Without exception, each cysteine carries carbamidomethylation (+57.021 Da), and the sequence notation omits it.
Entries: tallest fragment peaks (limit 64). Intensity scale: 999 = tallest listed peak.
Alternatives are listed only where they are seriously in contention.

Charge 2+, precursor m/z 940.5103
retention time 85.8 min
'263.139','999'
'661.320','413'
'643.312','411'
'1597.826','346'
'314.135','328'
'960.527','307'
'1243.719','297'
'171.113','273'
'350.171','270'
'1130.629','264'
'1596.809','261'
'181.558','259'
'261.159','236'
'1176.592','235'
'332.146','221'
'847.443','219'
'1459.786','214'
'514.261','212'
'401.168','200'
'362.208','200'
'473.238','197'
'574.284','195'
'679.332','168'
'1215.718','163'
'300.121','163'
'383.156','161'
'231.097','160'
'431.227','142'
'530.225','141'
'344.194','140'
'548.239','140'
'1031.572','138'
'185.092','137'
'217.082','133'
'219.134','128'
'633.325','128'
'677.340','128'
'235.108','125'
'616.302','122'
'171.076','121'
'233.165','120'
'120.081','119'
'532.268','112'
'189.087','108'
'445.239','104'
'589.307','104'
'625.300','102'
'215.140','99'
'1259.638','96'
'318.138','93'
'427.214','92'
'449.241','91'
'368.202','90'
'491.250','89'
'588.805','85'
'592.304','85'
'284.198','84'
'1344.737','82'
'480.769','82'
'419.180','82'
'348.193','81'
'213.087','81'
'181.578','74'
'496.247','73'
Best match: VAIPNRPPDAVLTDTTSL (confidence 99%)
Modified residues: none | Chemical formula: C82H138N22O28 | Theoretical neutral mass: 1879.0051 Da | Matched intensity: 23% | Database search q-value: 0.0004 | Source protein: Peroxisomal multifunctional enzyme type 2 (HSD17B4, P51659) | Neutral mass: 1879.006 Da
Ions assigned:
'263.139','999' <none>
'661.320','413' <none>
'643.312','411' <none>
'1597.826','346' <y15 isotope>
'314.135','328' <none>
'960.527','307' <b9>
'1243.719','297' <b12>
'171.113','273' <b2>
'350.171','270' <none>
'1130.629','264' <b11>
'1596.809','261' <y15>
'181.558','259' <none>
'261.159','236' <none>
'1176.592','235' <none>
'332.146','221' <none>
'847.443','219' <none>
'1459.786','214' <b14>
'514.261','212' <none>
'401.168','200' <none>
'362.208','200' <none>
'473.238','197' <none>
'574.284','195' <none>
'679.332','168' <none>
'1215.718','163' <a12>
'300.121','163' <none>
'383.156','161' <none>
'231.097','160' <none>
'431.227','142' <none>
'530.225','141' <none>
'344.194','140' <none>
'548.239','140' <none>
'1031.572','138' <b10>
'185.092','137' <none>
'217.082','133' <none>
'219.134','128' <y2>
'633.325','128' <none>
'677.340','128' <none>
'235.108','125' <none>
'616.302','122' <none>
'171.076','121' <none>
'233.165','120' <none>
'120.081','119' <none>
'532.268','112' <none>
'189.087','108' <none>
'445.239','104' <none>
'589.307','104' <none>
'625.300','102' <none>
'215.140','99' <none>
'1259.638','96' <none>
'318.138','93' <none>
'427.214','92' <none>
'449.241','91' <none>
'368.202','90' <none>
'491.250','89' <none>
'588.805','85' <none>
'592.304','85' <none>
'284.198','84' <b3>
'1344.737','82' <b13>
'480.769','82' <b9 2+>
'419.180','82' <none>
'348.193','81' <none>
'213.087','81' <none>
'181.578','74' <none>
'496.247','73' <none>

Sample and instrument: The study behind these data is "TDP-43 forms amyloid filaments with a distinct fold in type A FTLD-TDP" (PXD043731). Biological source: Homo sapiens. Proteins were proteolysed with chymotrypsin. Setup: Orbitrap Eclipse, HCD.